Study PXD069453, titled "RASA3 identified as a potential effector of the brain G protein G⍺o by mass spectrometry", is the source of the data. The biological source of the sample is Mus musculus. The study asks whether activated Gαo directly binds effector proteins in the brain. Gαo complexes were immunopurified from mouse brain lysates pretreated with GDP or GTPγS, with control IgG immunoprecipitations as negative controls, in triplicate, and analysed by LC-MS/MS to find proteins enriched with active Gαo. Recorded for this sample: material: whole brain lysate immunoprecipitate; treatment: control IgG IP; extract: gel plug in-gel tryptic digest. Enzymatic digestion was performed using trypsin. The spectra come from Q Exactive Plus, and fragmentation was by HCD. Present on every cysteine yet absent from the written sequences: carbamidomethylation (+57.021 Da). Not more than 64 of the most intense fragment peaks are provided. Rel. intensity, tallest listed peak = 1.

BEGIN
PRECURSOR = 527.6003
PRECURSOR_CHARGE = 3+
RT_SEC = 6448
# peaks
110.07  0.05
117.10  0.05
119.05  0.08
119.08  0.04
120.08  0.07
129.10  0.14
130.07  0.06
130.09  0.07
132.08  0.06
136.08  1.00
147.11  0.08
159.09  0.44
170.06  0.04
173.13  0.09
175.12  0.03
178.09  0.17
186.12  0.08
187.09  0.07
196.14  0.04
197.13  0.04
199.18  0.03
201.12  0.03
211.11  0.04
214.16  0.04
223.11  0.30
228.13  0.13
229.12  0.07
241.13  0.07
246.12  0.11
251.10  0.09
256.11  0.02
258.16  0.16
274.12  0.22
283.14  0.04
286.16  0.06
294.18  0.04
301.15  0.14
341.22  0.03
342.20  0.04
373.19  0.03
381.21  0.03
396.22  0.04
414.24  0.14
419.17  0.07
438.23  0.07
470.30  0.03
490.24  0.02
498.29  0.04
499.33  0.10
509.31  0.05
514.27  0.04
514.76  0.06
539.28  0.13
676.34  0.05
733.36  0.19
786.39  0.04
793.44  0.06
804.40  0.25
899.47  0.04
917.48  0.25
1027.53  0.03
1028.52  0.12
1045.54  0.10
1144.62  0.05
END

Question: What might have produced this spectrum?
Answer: YSWVQLAGHTGSFK (confidence 0.99)

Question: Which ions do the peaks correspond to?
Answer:
imm. H 110.07
imm. F 120.08
y1-H2O 129.10
y1-NH3 130.09
imm. Y 136.08
y1 147.11
imm. W 159.09
y4-NH3++ 211.11
a2 223.11
internal-VQ 228.13
internal-SW-CO 246.12
b2 251.10
internal-SW-H2O 256.11
internal-WV-CO 258.16
internal-SW 274.12
internal-WV 286.16
y2 294.18
internal-VQL 341.22
internal-SWV 373.19
y3 381.21
b3-H2O 419.17
y4 438.23
y10-H2O++ 514.27
y10-NH3++ 514.76
y5 539.28
y6 676.34
y7 733.36
y8-H2O 786.39
y8 804.40
y9-H2O 899.47
y9 917.48
y10-H2O 1027.53
y10-NH3 1028.52
y10 1045.54
y11 1144.62

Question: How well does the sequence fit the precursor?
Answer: The m/z calculates to 527.6001, so the error is +0.5 ppm.

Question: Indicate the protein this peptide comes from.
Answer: Inositol-trisphosphate 3-kinase A (Itpka, Q8R071), residues 184 to 197.

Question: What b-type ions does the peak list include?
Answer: b2.

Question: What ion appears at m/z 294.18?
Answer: m/z: 294.18 | Ion: y2 | Description: the last 2 residues (FK), charge 1+